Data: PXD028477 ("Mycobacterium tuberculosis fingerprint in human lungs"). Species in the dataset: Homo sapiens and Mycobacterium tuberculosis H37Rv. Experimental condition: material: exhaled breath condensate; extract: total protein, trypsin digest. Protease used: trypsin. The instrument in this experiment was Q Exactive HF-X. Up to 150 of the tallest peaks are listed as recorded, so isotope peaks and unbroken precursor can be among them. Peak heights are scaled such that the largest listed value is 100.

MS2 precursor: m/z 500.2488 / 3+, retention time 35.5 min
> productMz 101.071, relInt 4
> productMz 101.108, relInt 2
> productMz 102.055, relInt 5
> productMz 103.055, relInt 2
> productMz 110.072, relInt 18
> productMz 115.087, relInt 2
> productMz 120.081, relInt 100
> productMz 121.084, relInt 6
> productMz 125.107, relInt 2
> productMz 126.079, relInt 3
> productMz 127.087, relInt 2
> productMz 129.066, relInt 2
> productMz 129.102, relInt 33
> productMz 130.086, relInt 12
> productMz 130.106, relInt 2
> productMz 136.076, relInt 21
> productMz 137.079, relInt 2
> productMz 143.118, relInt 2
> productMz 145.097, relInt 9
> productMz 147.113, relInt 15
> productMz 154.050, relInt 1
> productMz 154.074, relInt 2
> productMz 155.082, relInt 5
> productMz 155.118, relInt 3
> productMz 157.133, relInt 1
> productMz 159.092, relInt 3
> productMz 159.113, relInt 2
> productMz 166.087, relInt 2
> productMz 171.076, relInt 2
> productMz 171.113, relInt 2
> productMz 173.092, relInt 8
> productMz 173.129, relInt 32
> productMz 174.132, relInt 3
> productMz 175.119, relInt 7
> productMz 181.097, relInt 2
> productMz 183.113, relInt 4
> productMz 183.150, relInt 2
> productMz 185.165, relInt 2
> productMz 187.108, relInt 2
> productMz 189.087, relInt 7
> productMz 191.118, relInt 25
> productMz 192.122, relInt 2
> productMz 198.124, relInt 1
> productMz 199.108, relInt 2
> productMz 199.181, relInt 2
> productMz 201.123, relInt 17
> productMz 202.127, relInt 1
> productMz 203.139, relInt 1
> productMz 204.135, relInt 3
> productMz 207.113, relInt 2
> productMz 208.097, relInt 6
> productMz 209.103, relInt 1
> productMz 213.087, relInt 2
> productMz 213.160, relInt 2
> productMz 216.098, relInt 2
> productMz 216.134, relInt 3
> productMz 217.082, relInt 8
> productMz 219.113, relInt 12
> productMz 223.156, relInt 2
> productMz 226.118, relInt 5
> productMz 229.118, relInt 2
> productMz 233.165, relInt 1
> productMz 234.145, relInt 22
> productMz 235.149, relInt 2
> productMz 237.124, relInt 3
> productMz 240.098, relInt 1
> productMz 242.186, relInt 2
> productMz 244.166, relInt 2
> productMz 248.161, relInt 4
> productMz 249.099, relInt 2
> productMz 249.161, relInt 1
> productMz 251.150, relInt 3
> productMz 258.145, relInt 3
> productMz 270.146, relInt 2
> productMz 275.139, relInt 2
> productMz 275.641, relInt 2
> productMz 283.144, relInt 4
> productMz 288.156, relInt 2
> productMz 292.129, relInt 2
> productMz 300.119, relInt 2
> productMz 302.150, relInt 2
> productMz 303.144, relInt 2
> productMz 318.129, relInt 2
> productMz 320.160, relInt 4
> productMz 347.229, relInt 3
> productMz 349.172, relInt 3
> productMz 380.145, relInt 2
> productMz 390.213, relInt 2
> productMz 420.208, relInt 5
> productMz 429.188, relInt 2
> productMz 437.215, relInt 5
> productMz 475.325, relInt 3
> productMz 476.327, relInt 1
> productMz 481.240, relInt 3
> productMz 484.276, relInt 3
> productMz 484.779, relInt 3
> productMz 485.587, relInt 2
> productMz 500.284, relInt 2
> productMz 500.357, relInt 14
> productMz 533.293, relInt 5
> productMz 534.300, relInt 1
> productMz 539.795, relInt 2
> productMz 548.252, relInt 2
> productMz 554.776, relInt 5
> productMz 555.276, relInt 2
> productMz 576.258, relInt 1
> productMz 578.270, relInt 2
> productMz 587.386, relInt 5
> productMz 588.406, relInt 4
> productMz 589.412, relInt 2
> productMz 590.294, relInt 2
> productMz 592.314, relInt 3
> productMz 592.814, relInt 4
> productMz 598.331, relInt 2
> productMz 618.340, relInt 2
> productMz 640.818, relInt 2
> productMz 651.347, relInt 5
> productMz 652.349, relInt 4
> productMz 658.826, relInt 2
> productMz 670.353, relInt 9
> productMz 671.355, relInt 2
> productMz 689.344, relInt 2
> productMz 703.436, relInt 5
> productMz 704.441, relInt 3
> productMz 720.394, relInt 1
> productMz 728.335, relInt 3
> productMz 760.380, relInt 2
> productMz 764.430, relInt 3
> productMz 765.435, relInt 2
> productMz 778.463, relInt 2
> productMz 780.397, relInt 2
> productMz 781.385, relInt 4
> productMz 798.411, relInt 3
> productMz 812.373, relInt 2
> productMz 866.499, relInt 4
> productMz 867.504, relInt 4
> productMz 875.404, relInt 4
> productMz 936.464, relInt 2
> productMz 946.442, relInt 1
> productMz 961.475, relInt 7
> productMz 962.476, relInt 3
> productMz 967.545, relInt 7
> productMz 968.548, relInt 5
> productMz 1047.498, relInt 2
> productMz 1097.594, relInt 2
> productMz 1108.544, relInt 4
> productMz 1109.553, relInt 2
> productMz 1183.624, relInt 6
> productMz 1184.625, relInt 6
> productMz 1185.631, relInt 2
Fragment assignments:
147.113 y1
234.145 y2
349.172 y3
420.208 y4
533.293 y5
670.353 y6
798.411 y7
961.475 y8
481.240 y8++
1108.544 y9
554.776 y9++
590.294 y10++
640.818 y11++
219.113 b2
320.160 b3
129.102 y1-H2O
130.086 y1-NH3
216.134 y2-H2O
166.087 y3-H2O++
258.145 y5-H2O++
780.397 y7-H2O
781.385 y7-NH3
302.150 b3-H2O
191.118 a2
145.097 int AT-CO
155.082 int AT-H2O
173.092 int AT
223.156 int HL-CO
251.150 int HL
292.129 int YQ
429.188 int YQH
437.215 int HLAD
576.258 int FYQH
101.071 Imm-Q
101.108 Imm-K
110.072 Imm-H
120.081 Imm-F
136.076 Imm-Y
121.084 Imm-F iso1
130.106 y1-H2O iso1
137.079 Imm-Y iso1
192.122 a2 iso1
235.149 y2 iso1
534.300 y5 iso1
555.276 y9++ iso1
671.355 y6 iso1
962.476 y8 iso1
1109.553 y9 iso1
Sequence: FATAFYQHLADSK
Match confidence: confident
Modified residues: none | Chemical formula: C70H99N17O20 | Mass error: -0.4 ppm | Share of listed intensity explained: 54% | Bonds covered: 11 of 12 | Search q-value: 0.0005 | From protein: Antithrombin-III (SERPINC1, P41361) | Residues: 91-103 | Taxon: Bos taurus | Order not fixed by the main ion series: F1-A2